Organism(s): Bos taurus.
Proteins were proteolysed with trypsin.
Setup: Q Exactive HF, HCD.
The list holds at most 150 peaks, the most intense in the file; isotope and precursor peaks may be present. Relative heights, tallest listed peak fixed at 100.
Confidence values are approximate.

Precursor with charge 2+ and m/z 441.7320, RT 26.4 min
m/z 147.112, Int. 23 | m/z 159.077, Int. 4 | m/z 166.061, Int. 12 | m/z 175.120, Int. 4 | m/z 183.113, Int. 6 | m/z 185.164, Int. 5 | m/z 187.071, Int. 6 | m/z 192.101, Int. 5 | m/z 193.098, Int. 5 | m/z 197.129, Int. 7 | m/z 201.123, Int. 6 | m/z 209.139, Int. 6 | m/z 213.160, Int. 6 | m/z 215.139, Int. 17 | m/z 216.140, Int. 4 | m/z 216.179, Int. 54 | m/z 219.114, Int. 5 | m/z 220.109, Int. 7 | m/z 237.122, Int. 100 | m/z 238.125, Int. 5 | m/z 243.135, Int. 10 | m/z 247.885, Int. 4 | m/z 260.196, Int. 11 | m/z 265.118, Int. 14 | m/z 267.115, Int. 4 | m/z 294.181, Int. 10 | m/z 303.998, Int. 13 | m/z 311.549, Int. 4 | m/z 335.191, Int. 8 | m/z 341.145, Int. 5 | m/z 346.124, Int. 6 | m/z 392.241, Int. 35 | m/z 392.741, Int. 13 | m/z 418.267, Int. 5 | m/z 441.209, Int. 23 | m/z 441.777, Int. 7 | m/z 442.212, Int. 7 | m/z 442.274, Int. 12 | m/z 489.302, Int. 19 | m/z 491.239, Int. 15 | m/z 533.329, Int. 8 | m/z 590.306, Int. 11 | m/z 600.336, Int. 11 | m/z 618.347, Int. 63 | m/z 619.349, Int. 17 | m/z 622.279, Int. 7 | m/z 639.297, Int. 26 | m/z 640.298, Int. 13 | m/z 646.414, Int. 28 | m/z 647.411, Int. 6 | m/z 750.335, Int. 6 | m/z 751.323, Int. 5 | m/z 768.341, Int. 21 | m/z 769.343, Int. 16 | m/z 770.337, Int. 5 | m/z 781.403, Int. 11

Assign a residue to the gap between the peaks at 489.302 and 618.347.
The match is glutamate (E): gap 129.045, residue mass 129.043.

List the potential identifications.
TYEAASLK
Match probability: 99%

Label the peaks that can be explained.
147.11 = y1 | 260.20 = y2 | 418.27 = y4 | 489.30 = y5 | 618.35 = y6 | 781.40 = y7 | 265.12 = b2 | 201.12 = y4-NH3^2 | 600.34 = y6-H2O | 237.12 = a2 | 159.08 = int. AS | 238.13 = a2 M+1 | 619.35 = y6 M+1

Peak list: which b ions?
b2.